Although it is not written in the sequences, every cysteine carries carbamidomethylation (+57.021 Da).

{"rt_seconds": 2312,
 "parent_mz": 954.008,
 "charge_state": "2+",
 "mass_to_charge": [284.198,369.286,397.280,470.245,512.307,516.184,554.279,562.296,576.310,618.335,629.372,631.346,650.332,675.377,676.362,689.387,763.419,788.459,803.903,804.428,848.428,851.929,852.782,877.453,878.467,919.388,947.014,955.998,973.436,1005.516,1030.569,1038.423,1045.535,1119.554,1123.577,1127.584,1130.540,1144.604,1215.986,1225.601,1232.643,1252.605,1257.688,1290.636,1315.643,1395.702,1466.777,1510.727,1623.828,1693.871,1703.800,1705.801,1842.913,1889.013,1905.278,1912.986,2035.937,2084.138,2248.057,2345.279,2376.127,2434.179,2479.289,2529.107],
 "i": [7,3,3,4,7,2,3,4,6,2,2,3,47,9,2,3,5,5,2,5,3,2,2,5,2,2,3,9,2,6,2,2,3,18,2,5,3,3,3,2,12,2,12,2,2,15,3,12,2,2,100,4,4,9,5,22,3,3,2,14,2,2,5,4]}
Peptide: LVAIDYINQNLPWGYK (confident)
Share of listed intensity explained: 40%
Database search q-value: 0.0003
Observed mass: 1906.001 Da
Order not shown by the fragments: L1-A3, P12-K16
Ions assigned: [(650.332, "y5"), (763.419, "y6"), (877.453, "y7"), (1005.516, "y8"), (1119.554, "y9"), (1232.643, "y10"), (1395.702, "y11"), (1510.727, "y12"), (1623.828, "y13"), (284.198, "b3"), (397.280, "b4"), (512.307, "b5"), (675.377, "b6"), (788.459, "b7"), (1030.569, "b9"), (1144.604, "b10"), (1257.688, "b11"), (803.903, "y13-17^2+"), (1127.584, "b10-17"), (369.286, "a4")]

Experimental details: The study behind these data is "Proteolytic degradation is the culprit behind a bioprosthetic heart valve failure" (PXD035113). The specimen is from Homo sapiens. Digestion: trypsin. Data were collected on maXis.